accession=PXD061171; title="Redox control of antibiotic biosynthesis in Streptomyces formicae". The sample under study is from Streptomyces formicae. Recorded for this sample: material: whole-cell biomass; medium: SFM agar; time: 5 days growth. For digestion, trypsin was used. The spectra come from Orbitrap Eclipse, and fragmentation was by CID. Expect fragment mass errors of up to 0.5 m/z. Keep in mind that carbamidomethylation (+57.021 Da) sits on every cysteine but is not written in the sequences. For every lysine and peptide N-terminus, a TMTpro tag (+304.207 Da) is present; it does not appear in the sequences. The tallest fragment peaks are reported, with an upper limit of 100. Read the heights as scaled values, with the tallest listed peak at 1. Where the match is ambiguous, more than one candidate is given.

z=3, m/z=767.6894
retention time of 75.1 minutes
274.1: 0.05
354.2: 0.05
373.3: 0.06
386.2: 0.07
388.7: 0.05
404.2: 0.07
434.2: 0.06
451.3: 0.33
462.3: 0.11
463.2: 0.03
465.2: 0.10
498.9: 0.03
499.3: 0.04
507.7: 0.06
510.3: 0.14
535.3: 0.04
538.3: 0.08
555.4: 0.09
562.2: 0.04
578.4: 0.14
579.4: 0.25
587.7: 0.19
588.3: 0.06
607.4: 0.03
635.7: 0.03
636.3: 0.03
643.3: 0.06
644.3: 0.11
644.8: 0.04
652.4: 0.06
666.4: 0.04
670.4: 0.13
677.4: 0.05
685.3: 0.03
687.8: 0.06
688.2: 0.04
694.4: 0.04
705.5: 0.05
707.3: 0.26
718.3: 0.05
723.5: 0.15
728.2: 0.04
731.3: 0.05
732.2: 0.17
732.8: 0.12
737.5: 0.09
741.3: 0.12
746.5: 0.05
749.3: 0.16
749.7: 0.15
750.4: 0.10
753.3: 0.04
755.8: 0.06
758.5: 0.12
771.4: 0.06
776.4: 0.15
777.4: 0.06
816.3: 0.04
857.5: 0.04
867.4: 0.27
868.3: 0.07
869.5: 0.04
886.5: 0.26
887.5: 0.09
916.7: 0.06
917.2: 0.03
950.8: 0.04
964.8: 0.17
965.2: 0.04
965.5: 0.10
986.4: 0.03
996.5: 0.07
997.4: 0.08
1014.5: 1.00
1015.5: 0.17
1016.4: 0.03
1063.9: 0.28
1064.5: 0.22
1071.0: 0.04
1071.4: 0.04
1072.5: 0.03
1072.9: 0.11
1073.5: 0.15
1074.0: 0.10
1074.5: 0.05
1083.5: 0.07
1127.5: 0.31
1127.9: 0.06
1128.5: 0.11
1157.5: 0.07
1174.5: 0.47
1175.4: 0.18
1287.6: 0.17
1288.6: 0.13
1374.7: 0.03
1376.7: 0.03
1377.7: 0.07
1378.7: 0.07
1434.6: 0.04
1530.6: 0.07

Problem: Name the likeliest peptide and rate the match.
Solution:
#1 CIECFLCQDTCHVVR (confident, 99%)

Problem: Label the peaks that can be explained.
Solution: {"274.1": "y2", "373.3": "y3", "465.2": "b1", "510.3": "y4", "578.4": "b2", "587.7": "y9²⁺", "644.3": "y10²⁺ or b7²⁺", "652.4": "y5-H2O", "670.4": "y5", "707.3": "b3", "771.4": "y6", "816.3": "b10²⁺", "867.4": "b4", "868.3": "b4 M+1", "886.5": "y7", "887.5": "y7 M+1", "964.8": "b12²⁺", "1014.5": "y8 or b5", "1063.9": "b14²⁺", "1127.5": "b6", "1157.5": "y9-NH3", "1174.5": "y9", "1175.4": "y9 M+1", "1287.6": "y10 or b7", "1434.6": "y11"}

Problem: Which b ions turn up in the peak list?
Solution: b1, b2, b3, b4, b6, b10, b12 and b14.

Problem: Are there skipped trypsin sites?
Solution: No missed sites.

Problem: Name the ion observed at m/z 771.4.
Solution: What appears at m/z 771.4 is y6, namely the last 6 residues (TCHVVR), charge 1+.